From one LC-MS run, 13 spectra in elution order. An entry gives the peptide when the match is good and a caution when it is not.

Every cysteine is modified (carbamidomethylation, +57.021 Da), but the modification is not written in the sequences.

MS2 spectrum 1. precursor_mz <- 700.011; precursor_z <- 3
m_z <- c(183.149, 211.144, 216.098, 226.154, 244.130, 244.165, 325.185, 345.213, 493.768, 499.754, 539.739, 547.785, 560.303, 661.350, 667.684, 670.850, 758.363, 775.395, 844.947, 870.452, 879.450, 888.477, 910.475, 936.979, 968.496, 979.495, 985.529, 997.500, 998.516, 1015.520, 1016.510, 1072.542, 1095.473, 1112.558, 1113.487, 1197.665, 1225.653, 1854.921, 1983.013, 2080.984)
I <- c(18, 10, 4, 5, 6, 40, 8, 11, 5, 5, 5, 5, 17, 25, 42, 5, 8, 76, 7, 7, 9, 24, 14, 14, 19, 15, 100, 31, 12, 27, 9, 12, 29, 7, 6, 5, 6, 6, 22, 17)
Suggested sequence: KDS(ph)LRGSTTSPLNTSQTPK
Match confidence: outside chance, 30%
Close rivals: KDSLRGS(ph)TTSPLNTSQTPK (outside chance, 25%); KDSLRGST(ph)TSPLNTSQTPK (outside chance, 10%); KDSLRGSTTS(ph)PLNTSQTPK (outside chance, 5%); another sequence or form (outside chance, 30%)
Annotation under the best match: 183.149 [internal PL-CO], 211.144 [internal PL], 216.098 [internal NT], 226.154 [y2-H2O], 244.130 [b2], 244.165 [y2], 325.185 [internal PLN], 345.213 [y3], 560.303 [y5], 661.350 [y6], 758.363 [y7-NH3], 775.395 [y7], 888.477 [y8], 968.496 [y9-NH3], 985.529 [y9], 1015.520 [b10-H3PO4], 1095.473 [b10-H2O], 1112.558 [b11-H3PO4], 1113.487 [b10], 1225.653 [b12-H3PO4]

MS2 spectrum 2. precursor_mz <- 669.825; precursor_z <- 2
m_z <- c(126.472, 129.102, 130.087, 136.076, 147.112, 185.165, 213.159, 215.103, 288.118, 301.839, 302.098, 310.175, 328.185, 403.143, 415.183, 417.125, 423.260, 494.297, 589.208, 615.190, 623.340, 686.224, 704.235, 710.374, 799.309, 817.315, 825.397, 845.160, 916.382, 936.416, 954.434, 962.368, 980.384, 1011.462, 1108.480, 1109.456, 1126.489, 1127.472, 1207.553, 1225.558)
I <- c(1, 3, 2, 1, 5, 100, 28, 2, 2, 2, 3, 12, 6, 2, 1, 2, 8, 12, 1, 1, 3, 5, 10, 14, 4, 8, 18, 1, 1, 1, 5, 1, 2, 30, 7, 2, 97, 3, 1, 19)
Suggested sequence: IVN(deam)GEDSEALYK
Match confidence: secure, 99%
Close rivals: none found
Intensity explained: 90% | Bond coverage: 11 of 11 | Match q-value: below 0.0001 | Protein match: Fatty acid synthase subunit alpha (SMACR_00841, A0A8S8ZM27) | Protein's organism: Sordaria macrospora
Annotation: 129.102 [y1-H2O], 130.087 [y1-NH3], 136.076 [imm Y], 147.112 [y1], 185.165 [a2], 213.159 [b2], 215.103 [internal VN(deam)], 288.118 [internal SEA], 302.098 [internal N(deam)GE], 310.175 [y2], 328.185 [b3], 403.143 [internal DSEA], 417.125 [internal N(deam)GED], 423.260 [y3], 494.297 [y4], 623.340 [y5], 710.374 [y6], 825.397 [y7], 916.382 [b9], 954.434 [y8], 1011.462 [y9], 1108.480 [y10-H2O], 1109.456 [y10-NH3], 1126.489 [y10], 1207.553 [y11-H2O], 1225.558 [y11]

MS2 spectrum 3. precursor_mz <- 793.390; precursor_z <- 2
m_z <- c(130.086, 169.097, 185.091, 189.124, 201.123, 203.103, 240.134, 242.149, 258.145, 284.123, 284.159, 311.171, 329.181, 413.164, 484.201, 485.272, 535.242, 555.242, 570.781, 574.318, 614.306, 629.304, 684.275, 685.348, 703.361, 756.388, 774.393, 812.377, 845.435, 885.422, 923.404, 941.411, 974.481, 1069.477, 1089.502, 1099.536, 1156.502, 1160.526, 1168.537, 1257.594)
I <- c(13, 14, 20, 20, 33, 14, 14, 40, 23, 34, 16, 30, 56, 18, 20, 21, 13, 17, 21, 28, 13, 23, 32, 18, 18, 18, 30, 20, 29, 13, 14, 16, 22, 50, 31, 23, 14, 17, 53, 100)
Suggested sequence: AGLSPADEAAEKEQVA
Match confidence: secure, 99%
Close rivals: none found
Intensity explained: 70% | Bond coverage: 10 of 15 | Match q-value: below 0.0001 | Protein match: Rieske domain-containing protein (SMACR_07575, A0A8S8ZZE5) | Protein's organism: Sordaria macrospora | Peptide ends: one end was not made by the enzyme
Annotation: 169.097 [internal PA], 185.091 [internal SP], 189.124 [y2], 201.123 [internal LS], 240.134 [internal EK-H2O], 242.149 [b3], 258.145 [internal EK], 284.123 [internal PAD], 311.171 [b4-H2O], 329.181 [b4], 413.164 [internal PADE], 484.201 [internal PADEA], 485.272 [internal KEQV], 555.242 [internal PADEAA], 570.781 [b12²⁺], 574.318 [y5], 629.304 [y12²⁺], 685.348 [y6-H2O], 703.361 [y6], 756.388 [y7-H2O], 774.393 [y7], 812.377 [b9], 845.435 [y8], 974.481 [y9], 1089.502 [y10], 1257.594 [y12]

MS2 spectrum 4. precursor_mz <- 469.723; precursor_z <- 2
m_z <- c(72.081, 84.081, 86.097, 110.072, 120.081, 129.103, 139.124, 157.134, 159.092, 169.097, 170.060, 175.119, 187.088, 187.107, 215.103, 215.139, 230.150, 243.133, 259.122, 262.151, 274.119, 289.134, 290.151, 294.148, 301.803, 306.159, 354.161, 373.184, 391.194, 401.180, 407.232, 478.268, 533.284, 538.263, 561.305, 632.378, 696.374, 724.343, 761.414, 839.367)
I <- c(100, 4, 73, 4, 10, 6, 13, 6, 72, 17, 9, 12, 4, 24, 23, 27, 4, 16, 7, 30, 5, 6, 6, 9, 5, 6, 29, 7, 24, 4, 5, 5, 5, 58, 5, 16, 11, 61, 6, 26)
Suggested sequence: VDWFESR
Match confidence: secure, 99%
Close rivals: none found
Intensity explained: 63% | Bond coverage: 6 of 6 | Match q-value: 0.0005 | Protein match: calcium/calmodulin-dependent protein kinase (SMACR_04619, A0A8S9A796) | Protein's organism: Sordaria macrospora | Peptide ends: one end was not made by the enzyme
Annotation: 72.081 [imm V], 120.081 [imm F], 159.092 [imm W], 175.119 [y1], 187.107 [a2], 215.103 [b2], 262.151 [y2], 354.161 [y5-NH3²⁺], 373.184 [a3], 391.194 [y3], 401.180 [b3], 538.263 [y4], 724.343 [y5], 839.367 [y6]

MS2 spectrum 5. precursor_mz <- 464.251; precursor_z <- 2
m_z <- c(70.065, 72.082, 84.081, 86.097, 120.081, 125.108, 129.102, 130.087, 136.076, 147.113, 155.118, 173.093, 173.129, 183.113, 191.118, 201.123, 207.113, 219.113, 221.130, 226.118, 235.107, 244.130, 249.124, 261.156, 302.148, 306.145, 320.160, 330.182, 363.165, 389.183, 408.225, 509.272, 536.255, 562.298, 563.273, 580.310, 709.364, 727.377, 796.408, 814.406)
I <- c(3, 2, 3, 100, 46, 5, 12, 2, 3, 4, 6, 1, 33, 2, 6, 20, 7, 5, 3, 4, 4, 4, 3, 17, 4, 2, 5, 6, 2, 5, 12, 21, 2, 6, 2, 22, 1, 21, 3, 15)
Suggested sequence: LSFATFNK
Match confidence: secure, 99%
Close rivals: none found
Intensity explained: 92% | Bond coverage: 7 of 7 | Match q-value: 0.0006 | Protein match: Uncharacterized protein (SMACR_01351, A0A8S8ZR45) | Protein's organism: Sordaria macrospora | Peptide ends: one end was not made by the enzyme
Annotation: 84.081 [imm K-NH3], 86.097 [imm L/I], 120.081 [imm F], 129.102 [y1-H2O], 130.087 [y1-NH3], 147.113 [y1], 173.093 [internal AT], 173.129 [a2], 183.113 [b2-H2O], 191.118 [internal FA-CO], 201.123 [b2], 207.113 [internal SF-CO], 219.113 [internal FA], 221.130 [internal TF-CO], 235.107 [internal SF], 244.130 [y2-NH3], 249.124 [internal TF], 261.156 [y2], 302.148 [internal FAT-H2O], 306.145 [internal SFA], 320.160 [internal FAT], 330.182 [b3-H2O], 363.165 [internal TFN], 408.225 [y3], 509.272 [y4], 562.298 [y5-H2O], 580.310 [y5], 709.364 [y6-H2O], 727.377 [y6], 814.406 [y7]

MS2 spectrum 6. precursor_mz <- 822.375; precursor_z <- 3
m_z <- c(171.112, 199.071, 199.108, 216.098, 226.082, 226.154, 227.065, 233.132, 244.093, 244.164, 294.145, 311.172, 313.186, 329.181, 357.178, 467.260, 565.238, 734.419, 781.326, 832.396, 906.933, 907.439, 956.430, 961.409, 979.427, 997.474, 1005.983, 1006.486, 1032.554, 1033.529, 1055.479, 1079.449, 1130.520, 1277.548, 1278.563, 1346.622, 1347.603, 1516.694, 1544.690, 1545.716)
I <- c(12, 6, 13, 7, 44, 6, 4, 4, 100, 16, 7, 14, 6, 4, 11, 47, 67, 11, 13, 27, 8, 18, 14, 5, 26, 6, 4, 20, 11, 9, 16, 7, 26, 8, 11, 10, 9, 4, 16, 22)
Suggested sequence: ENIPTPSLACHDPSNPGIPGS(ph)PK
Match confidence: probable, 90%
Close rivals: none found
Intensity explained: 63% | Bond coverage: 6 of 22 | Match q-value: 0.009 | Protein match: DUF1264-domain-containing protein (SMACR_07746, A0A8S8ZQW5) | Protein's organism: Sordaria macrospora
Annotation: 171.112 [internal GI], 199.108 [internal PT], 216.098 [a2], 226.082 [b2-H2O], 226.154 [y2-H2O], 227.065 [b2-NH3], 244.093 [b2], 244.164 [y2], 313.186 [y3-H3PO4], 329.181 [a3], 357.178 [b3], 467.260 [y5-H3PO4], 565.238 [y5], 734.419 [y8-H3PO4], 832.396 [y8], 906.933 [y18-H3PO4²⁺], 1005.983 [y20-H3PO4²⁺], 1032.554 [y11-H3PO4], 1130.520 [y11]

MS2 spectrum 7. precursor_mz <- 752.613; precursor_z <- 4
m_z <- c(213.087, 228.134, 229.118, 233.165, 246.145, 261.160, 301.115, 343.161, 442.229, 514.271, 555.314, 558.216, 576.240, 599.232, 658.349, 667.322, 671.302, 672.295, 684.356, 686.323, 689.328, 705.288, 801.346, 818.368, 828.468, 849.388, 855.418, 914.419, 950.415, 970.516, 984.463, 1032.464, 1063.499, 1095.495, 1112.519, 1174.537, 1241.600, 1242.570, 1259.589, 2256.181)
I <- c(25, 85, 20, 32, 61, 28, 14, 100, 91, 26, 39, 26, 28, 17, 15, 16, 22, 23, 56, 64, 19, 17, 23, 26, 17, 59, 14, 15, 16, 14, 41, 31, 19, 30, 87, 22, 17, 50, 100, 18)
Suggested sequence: LTPEFFAPHM(ox)TLSSGISPDLYGDNPQR picked at isotope +1
Match confidence: uncertain, 55%
Close rivals: another sequence or form (uncertain, 45%)
Annotation: 514.271 [y4], 686.323 [y6], 849.388 [y7], 1174.537 [y10]

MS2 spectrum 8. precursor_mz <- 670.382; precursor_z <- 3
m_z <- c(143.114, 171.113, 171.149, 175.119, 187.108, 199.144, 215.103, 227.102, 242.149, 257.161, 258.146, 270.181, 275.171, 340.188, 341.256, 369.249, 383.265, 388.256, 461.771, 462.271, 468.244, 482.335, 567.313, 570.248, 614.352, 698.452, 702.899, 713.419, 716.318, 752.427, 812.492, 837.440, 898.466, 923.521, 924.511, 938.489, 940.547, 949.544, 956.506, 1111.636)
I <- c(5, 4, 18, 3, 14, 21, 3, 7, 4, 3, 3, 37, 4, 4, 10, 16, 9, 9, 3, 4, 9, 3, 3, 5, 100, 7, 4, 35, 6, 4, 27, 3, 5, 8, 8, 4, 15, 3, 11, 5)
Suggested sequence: VVAVIGN(deam)GSTGIQVVPELQK
Match confidence: probable, 90%
Close rivals: none found
Intensity explained: 82% | Bond coverage: 11 of 19 | Protein match: Uncharacterized protein (SMACR_00232, A0A8S9A805) | Protein's organism: Sordaria macrospora
Annotation: 171.113 [internal VA], 171.149 [a2], 199.144 [b2], 227.102 [internal PE], 242.149 [internal IQ], 257.161 [y2-H2O], 258.146 [y2-NH3], 270.181 [b3], 275.171 [y2], 340.188 [internal PEL], 341.256 [a4], 369.249 [b4], 383.265 [internal VAVI], 388.256 [y3], 461.771 [y8-H2O²⁺], 468.244 [internal PELQ], 482.335 [b5], 614.352 [y5], 713.419 [y6], 812.492 [y7], 923.521 [y8-NH3], 938.489 [b11-H2O], 940.547 [y8], 956.506 [b11]

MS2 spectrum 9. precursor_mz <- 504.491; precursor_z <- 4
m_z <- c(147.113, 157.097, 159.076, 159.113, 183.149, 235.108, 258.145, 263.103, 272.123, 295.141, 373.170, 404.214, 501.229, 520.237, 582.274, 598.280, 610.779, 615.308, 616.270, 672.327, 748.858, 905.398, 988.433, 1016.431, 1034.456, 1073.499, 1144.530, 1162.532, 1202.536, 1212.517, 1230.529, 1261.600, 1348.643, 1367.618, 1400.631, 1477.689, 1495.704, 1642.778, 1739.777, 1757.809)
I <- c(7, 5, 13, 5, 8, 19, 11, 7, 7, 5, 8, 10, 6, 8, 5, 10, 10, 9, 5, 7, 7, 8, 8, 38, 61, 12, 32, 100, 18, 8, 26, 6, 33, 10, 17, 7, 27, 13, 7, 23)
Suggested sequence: TGVDFFSVPIELGPNGAEK and a calcium ion in place of two protons (+37.947 Da), position not fixed by the fragments
Match confidence: probable, 90%
Close rivals: none found
Protein match: Malate dehydrogenase (SMACR_07106, A0A8S8ZPP0) | Protein's organism: Sordaria macrospora
Annotation: 147.113 [y1], 157.097 [internal GV], 159.076 [b2], 235.108 [internal FS], 258.145 [b3], 263.103 [internal DF], 272.123 [internal GVD], 295.141 [internal FF], 373.170 [b4], 404.214 [y4], 501.229 [y5-NH3], 520.237 [b5], 598.280 [y6-NH3], 615.308 [y6], 672.327 [y7], 1144.530 [y11-H2O], 1162.532 [y11], 1202.536 [a11], 1212.517 [b11-H2O], 1230.529 [b11], 1261.600 [y12], 1348.643 [y13], 1400.631 [b13], 1477.689 [y14-H2O], 1495.704 [y14], 1642.778 [y15], 1739.777 [b17], 1757.809 [y16]

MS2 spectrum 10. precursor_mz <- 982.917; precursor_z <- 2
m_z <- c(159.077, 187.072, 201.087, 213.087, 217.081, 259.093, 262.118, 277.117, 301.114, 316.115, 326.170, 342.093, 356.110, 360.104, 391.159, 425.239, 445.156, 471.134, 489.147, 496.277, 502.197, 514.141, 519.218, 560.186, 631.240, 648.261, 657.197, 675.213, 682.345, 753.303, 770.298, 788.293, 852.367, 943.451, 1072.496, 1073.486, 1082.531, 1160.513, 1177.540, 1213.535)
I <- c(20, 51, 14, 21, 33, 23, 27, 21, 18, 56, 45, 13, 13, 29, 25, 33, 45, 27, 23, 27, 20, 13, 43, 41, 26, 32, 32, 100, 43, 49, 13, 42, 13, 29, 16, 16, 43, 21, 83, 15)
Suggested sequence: DAEEDDIPDLVAGENFES
Match confidence: probable, 90%
Close rivals: none found
Intensity explained: 73% | Bond coverage: 8 of 17 | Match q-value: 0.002 | Protein match: Nascent polypeptide-associated complex subunit beta (SMACR_02877, A0A8S8ZTW5) | Protein's organism: Sordaria macrospora | Peptide ends: one end was not made by the enzyme
Annotation: 159.077 [a2], 187.072 [b2], 201.087 [internal AE], 213.087 [internal PD], 217.081 [y2-H2O], 259.093 [internal EE], 262.118 [internal NF], 277.117 [internal FE], 301.114 [internal GEN], 316.115 [b3], 326.170 [internal DIP], 342.093 [internal EDD-H2O], 360.104 [internal EDD], 391.159 [internal ENF], 425.239 [internal PDLV], 445.156 [b4], 489.147 [internal EEDD], 496.277 [internal PDLVA], 560.186 [b5], 657.197 [b6-H2O], 675.213 [b6], 753.303 [y7], 770.298 [b7-H2O], 788.293 [b7], 852.367 [y8], 1160.513 [y11-NH3], 1177.540 [y11]

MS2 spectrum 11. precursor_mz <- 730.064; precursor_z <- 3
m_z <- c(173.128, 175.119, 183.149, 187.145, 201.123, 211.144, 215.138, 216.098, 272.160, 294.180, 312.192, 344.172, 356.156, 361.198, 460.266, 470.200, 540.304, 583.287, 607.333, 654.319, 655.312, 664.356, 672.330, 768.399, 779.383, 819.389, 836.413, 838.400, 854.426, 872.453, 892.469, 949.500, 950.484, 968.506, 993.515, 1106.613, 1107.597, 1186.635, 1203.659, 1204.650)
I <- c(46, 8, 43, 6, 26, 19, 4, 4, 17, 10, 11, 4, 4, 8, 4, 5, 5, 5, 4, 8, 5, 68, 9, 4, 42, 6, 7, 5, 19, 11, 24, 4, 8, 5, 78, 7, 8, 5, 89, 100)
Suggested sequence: SIALNTGNTIPITLDGFVWR
Match confidence: secure, 99%
Close rivals: none found
Intensity explained: 73% | Bond coverage: 12 of 19 | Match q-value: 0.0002 | Protein match: laccase (SMACR_06098, A0A8S8ZT16) | Protein's organism: Sordaria macrospora | Peptide ends: one end was not made by the enzyme
Annotation: 173.128 [a2], 175.119 [y1], 183.149 [internal IP-CO], 187.145 [internal TI-CO], 201.123 [b2], 211.144 [internal IP], 215.138 [internal TI], 216.098 [internal NT], 272.160 [b3], 294.180 [internal TIP-H2O], 312.192 [internal TIP], 344.172 [y2-NH3], 361.198 [y2], 460.266 [y3], 540.304 [internal PITLD], 607.333 [y4], 664.356 [y5], 779.383 [y6], 872.453 [b9], 892.469 [y7], 968.506 [b10-NH3], 993.515 [y8], 1186.635 [y10-NH3], 1203.659 [y10]

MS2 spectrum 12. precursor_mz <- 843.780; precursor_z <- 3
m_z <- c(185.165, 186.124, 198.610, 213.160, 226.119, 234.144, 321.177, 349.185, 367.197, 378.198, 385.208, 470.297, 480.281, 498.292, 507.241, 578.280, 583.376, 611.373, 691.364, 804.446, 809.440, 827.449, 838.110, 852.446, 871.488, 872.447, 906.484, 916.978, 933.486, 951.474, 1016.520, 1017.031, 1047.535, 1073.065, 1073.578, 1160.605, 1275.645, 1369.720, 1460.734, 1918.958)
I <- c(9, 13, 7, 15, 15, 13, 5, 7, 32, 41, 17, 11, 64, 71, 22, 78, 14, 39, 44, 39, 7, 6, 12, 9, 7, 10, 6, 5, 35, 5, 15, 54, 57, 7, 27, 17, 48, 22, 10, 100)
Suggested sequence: (fo)-LDKLISELEGKDLNELIAEGSSK
Match confidence: favoured, 80%
Close rivals: LDK(fo)LISELEGKDLNELIAEGSSK (outside chance, 10%)
Protein match: 60S acidic ribosomal protein P2 (SMACR_00256, A0A8S9A4E6) | Protein's organism: Sordaria macrospora
Annotation under the best match: 186.124 [internal GK], 234.144 [y2], 321.177 [y3], 367.197 [b3-H2O], 378.198 [y4], 385.208 [b3], 470.297 [a4], 480.281 [b4-H2O], 498.292 [b4], 507.241 [y5], 578.280 [y6], 611.373 [b5], 691.364 [y7], 804.446 [y8], 809.440 [b7-H2O], 827.449 [b7], 838.110 [prec-NH3³⁺], 933.486 [y9], 951.474 [y18-NH3²⁺], 1016.520 [y19²⁺], 1047.535 [y10], 1073.065 [y20²⁺], 1160.605 [y11], 1275.645 [y12], 1369.720 [b12], 1918.958 [y18]

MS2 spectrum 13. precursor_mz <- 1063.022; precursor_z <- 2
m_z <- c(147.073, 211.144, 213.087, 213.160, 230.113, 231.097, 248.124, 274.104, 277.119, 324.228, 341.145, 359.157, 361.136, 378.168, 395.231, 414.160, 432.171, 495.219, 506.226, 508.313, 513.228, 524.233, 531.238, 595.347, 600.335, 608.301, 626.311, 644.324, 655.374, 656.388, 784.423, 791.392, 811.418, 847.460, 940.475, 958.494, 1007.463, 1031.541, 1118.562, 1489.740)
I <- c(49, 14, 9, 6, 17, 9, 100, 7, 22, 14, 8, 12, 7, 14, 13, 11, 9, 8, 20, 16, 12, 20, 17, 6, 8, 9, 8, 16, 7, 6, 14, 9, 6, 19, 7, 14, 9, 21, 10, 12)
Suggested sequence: ASTGDVLFDTSPSPLIFETQ
Match confidence: probable, 90%
Close rivals: none found
Intensity explained: 74% | Bond coverage: 9 of 19 | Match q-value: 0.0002 | Protein match: alpha-glucosidase (SMACR_08660, A0A8S8ZKC9) | Protein's organism: Sordaria macrospora | Peptide ends: one end was not made by the enzyme
Annotation: 211.144 [internal PL], 213.160 [internal VL], 230.113 [y2-H2O], 231.097 [y2-NH3], 248.124 [y2], 274.104 [internal TGD], 277.119 [internal FE], 324.228 [internal PLI], 359.157 [y3-H2O], 361.136 [internal STGD], 378.168 [internal FET], 395.231 [internal PSPL], 414.160 [b5-H2O], 432.171 [b5], 506.226 [y4-H2O], 508.313 [internal PSPLI], 513.228 [b6-H2O], 524.233 [y4], 531.238 [b6], 600.335 [internal PLIFE], 626.311 [b7-H2O], 644.324 [b7], 791.392 [b8], 847.460 [y7], 1007.463 [b10], 1031.541 [y9], 1118.562 [y10]

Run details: The material is from Sordaria macrospora. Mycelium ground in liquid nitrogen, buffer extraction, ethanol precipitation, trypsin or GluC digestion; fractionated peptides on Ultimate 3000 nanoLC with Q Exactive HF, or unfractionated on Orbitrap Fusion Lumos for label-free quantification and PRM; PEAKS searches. Digestion of the proteins employed trypsin.